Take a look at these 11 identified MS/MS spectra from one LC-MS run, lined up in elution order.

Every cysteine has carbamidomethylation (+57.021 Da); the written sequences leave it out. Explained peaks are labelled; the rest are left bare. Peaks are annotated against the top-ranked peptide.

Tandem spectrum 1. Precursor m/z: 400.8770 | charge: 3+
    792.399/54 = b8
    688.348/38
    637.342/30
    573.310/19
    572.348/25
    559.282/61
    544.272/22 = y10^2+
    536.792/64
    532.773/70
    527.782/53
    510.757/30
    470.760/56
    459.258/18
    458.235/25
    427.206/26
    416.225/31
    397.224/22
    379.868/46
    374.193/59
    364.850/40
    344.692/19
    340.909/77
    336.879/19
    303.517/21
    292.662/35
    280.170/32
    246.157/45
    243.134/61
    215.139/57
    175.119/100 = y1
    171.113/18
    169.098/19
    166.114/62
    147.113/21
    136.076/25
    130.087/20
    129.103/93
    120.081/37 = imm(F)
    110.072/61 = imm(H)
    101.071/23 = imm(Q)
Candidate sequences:
- LASHPGQTFSR, 90%
Matched intensity: 18% | From protein: Heme response regulator HssR (KB449_12190, A0ABT6TFY7) | Order not shown by the fragments: A2-T8, F9-S10

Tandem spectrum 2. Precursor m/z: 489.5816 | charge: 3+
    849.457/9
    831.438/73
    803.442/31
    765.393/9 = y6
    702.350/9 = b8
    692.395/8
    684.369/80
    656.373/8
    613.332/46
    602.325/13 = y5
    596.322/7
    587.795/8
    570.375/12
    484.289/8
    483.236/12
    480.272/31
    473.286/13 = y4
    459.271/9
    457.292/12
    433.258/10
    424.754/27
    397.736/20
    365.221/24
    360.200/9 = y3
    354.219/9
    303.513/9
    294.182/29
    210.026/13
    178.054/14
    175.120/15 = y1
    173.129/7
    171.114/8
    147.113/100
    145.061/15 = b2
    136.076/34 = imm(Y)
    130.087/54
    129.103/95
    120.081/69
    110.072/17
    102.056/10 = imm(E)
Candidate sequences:
- SGASGKDVYELQGR, 90%
Matched intensity: 13% | From protein: Spore cortex-lytic enzyme (sleB, A0ABT6TIM4) | Order not shown by the fragments: S1-G2, A3-V8, Q12-G13

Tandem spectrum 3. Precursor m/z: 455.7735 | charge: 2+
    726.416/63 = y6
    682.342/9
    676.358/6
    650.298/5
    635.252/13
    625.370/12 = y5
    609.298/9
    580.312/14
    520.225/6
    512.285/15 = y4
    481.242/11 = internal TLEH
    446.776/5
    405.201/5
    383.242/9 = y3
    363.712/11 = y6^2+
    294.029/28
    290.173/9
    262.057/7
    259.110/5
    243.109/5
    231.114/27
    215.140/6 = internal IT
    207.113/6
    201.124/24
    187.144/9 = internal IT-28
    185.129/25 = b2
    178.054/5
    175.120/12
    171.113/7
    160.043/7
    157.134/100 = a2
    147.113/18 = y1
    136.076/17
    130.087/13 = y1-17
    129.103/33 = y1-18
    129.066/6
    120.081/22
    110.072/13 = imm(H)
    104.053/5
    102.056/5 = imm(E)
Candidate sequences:
- AITLEHVK, 99%
Matched intensity: 57% | From protein: Aconitate hydratase (acnA, A0ABT6TQS6) | Order not shown by the fragments: A1-I2, H6-V7

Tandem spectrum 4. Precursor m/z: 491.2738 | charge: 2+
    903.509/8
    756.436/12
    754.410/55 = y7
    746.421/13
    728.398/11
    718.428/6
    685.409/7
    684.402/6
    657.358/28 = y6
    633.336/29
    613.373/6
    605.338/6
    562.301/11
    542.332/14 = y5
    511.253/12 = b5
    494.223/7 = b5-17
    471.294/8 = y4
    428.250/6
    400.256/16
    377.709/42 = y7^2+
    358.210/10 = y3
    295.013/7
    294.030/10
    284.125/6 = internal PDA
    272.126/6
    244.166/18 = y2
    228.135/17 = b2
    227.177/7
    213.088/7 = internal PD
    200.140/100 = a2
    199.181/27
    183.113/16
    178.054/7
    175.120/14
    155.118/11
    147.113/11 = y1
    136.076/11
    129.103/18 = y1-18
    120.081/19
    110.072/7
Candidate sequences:
- NLPDALNPK, 99%
Matched intensity: 56% | From protein: Branched-chain-amino-acid aminotransferase (ilvE, A0ABT6TEY2) | Order not shown by the fragments: N1-L2

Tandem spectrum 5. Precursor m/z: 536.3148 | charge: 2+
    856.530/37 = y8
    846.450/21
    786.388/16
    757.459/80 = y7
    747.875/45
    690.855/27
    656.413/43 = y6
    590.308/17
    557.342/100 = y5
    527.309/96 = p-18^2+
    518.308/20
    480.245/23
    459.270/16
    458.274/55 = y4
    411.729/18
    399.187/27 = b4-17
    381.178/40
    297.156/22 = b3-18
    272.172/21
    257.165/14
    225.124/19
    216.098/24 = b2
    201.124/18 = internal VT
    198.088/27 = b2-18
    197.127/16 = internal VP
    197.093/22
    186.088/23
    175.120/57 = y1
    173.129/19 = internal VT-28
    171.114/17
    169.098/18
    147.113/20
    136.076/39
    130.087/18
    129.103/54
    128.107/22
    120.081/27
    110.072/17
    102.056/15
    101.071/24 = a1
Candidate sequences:
- QSVTVVPVSR, 99%
Matched intensity: 52% | From protein: YheC/YheD family protein (KB449_07535, A0ABT6TDN4) | Order not shown by the fragments: Q1-S2, P7-S9

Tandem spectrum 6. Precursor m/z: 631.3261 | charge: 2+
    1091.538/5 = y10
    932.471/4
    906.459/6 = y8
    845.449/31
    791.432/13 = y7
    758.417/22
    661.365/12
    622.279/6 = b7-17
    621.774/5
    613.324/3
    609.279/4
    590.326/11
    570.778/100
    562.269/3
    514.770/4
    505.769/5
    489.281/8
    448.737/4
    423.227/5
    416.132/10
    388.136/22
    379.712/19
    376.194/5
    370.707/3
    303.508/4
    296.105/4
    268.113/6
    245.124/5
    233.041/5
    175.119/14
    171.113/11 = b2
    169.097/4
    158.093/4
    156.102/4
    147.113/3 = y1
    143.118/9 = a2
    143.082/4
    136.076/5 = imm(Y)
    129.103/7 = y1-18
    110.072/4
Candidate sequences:
- VAGQDPAAYIEK, 90%
Matched intensity: 16% | From protein: Sugar phosphate isomerase/epimerase (KB449_27810, A0ABT6TRC8) | Order not shown by the fragments: V1-A2, G3-Q4, P6-E11

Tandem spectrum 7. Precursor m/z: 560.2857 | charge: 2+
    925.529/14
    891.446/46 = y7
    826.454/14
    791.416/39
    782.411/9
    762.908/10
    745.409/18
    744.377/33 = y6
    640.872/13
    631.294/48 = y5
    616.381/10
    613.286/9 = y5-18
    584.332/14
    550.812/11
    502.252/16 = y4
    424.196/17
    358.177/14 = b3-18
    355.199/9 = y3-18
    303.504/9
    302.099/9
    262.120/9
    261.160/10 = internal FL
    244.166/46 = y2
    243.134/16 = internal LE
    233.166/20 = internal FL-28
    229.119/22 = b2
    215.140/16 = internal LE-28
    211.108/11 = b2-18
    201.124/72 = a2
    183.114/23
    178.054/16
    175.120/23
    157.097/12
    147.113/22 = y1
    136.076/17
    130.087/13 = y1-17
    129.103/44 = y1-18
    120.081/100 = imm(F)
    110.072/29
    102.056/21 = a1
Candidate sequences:
- EVFLEEEPK, 99%
Matched intensity: 65% | From protein: Cell shape-determining protein MreB (mreB, A0ABT6TVC8) | Order not shown by the fragments: E1-V2

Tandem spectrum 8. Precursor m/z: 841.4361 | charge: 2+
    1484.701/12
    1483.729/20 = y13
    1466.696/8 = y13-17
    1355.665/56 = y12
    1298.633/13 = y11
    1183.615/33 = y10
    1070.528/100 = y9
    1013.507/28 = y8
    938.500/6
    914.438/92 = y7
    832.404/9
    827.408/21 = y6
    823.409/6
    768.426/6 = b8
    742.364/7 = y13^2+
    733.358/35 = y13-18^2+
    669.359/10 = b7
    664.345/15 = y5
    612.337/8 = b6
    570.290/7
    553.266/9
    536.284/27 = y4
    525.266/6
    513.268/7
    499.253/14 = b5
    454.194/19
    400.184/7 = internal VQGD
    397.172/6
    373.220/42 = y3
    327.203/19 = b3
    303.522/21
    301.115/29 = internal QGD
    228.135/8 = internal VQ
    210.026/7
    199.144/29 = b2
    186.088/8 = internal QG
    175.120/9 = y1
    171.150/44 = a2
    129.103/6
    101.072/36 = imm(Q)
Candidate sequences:
- VVQGDLGVSYQYPTR, 99%
Matched intensity: 86% | From protein: ABC transporter permease (KB449_21930, A0ABT6TL91) | Order not shown by the fragments: P13-T14

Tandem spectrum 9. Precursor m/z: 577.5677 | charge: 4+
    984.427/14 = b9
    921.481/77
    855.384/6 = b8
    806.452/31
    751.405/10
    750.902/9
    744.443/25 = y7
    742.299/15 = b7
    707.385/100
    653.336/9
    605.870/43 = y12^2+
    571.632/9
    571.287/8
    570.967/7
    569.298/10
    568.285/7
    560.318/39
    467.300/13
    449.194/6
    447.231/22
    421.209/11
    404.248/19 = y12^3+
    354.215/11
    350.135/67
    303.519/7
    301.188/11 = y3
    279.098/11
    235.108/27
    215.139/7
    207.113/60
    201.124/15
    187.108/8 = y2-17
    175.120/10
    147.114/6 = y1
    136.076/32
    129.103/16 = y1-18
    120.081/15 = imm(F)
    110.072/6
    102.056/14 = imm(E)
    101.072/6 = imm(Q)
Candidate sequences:
- NPQTGDEIEIPAGKIPAFKPGK, 90%
Matched intensity: 24% | From protein: HU family DNA-binding protein (KB449_10905, A0ABT6TF80) | Order not shown by the fragments: N1-E7, P11-I15, P16-K19, P20-G21

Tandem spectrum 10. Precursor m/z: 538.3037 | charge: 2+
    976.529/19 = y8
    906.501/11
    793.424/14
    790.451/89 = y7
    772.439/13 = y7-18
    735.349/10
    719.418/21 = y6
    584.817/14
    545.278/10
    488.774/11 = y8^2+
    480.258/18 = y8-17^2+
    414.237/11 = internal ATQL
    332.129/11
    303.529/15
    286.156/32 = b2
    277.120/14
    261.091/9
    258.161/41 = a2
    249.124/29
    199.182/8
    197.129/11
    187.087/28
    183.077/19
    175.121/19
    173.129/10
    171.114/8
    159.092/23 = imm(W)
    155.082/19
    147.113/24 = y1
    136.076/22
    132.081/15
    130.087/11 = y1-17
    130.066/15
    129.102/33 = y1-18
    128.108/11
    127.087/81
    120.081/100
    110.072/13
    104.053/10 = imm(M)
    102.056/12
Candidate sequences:
- VWATQLMVK, 99%
Matched intensity: 40% | From protein: S-layer homology domain-containing protein (KB449_32355, A0ABT6TS52) | Order not shown by the fragments: T4-V8

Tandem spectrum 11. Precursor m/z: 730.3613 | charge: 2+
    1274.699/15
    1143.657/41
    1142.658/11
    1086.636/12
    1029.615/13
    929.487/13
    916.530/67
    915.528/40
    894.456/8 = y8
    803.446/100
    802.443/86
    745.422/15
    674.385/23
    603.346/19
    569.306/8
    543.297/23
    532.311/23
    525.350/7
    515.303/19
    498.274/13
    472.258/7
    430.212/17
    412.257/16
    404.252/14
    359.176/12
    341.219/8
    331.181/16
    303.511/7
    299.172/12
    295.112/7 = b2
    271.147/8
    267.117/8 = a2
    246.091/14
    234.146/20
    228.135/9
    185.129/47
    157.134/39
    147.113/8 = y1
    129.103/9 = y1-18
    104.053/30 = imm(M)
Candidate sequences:
- M(ox)FSALGFTLEEAK, 90%
Matched intensity: 8% | From protein: Aspartate--tRNA ligase (aspS, A0ABT6TDL2) | Order not shown by the fragments: M1-F2, S3-L5, G6-A12

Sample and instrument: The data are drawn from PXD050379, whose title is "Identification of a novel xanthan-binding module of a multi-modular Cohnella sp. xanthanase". Sample source (organism): Cohnella sp. Culture supernatants in LDS buffer, short NuPAGE run, in-gel trypsin digestion; nanoLC C18 110 min gradient on Q Exactive HF-X, positive DDA HCD; MaxQuant LFQ. Recorded for this sample: strain: 56 VKM B-36720; genome: JAZDQE000000000; material: culture supernatant (secretome); extract: in-gel tryptic digest. The proteins were cleaved with trypsin. Method used for fragmentation: HCD.